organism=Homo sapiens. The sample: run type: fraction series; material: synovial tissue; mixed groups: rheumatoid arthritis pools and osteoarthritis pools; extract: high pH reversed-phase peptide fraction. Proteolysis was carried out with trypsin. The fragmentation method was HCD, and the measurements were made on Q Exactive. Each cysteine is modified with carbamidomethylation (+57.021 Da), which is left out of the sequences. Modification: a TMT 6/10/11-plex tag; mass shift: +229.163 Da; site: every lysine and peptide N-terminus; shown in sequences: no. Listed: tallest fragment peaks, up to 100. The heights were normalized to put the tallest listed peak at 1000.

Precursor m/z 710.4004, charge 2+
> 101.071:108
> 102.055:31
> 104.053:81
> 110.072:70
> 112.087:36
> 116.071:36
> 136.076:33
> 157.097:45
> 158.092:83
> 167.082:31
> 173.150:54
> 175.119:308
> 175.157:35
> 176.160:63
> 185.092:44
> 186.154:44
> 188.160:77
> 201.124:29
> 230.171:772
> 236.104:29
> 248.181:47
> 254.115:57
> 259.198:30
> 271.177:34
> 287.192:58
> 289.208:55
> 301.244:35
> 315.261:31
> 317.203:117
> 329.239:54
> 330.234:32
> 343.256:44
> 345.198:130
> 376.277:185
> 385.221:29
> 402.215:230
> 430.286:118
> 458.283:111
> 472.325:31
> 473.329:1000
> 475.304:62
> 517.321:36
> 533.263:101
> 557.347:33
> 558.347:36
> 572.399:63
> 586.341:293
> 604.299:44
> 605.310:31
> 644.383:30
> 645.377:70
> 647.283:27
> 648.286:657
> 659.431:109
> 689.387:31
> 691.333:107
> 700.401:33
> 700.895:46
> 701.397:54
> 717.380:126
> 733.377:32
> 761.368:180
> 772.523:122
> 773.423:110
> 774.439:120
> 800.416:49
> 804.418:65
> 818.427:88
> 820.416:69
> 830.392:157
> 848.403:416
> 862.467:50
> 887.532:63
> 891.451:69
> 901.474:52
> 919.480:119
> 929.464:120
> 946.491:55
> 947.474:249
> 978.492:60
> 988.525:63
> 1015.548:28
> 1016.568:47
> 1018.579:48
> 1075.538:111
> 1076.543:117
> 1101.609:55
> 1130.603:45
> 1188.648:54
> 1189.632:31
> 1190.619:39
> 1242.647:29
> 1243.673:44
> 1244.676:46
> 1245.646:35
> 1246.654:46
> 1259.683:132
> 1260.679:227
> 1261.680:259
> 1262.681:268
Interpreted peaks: imm. M at 104.053; tag ion at 230.171; a1 at 259.198; b1 at 287.192; y1 at 376.277; b2 at 402.215; y2 at 473.329; b3 at 533.263; y3 at 572.399; b4 at 648.286; y4 at 659.431; precursor-H2O++ at 701.397; a5 at 733.377; b5 at 761.368; y5 at 772.523; b6-H2O at 830.392; b6 at 848.403; y6 at 887.532; a7 at 919.480; b7-H2O at 929.464; b7 at 947.474; y7 at 1018.579
Possible peptides: {"GDMDISVPK": 0.99}
Modifications: only the fixed ones | Chemical formula: C56[13C]8H108N12[15N]2O19S | Calculated mass: 1418.7845 Da | Share of listed intensity explained: 47% | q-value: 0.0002 | Protein match: Neuroblast differentiation-associated protein AHNAK (AHNAK, Q09666) | Species: Homo sapiens | Residues whose order the peaks leave open: none